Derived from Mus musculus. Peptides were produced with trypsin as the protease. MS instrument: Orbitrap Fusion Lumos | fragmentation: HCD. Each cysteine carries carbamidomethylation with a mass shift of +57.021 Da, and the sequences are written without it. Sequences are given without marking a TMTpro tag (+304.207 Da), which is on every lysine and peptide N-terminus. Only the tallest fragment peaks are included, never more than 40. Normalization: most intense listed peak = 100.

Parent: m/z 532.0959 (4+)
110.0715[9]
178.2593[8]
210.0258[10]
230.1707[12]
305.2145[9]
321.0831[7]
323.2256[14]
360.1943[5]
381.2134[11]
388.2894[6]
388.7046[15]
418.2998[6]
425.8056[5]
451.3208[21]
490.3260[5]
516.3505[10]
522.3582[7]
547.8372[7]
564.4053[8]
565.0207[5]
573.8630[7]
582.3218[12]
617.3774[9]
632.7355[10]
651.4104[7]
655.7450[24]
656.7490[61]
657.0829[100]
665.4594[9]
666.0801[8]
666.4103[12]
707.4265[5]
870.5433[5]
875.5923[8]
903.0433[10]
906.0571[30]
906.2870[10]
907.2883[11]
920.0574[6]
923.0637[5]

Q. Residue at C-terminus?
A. Lysine, written K.

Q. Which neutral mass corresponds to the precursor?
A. Computed: 2124.354 Da. Method: (m/z − 1.00728) × 4.

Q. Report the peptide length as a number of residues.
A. Residues: 10.

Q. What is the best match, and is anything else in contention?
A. IKEDRPITIK (0.99)

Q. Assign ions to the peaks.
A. 451.32 y1, 564.41 y2, 665.46 y3, 875.59 y5, 516.35 y6++, 573.86 y7++, 418.30 b1, 425.81 b2++, 490.33 b3++, 547.84 b4++, 617.38 b5-NH3++, 305.21 intact tag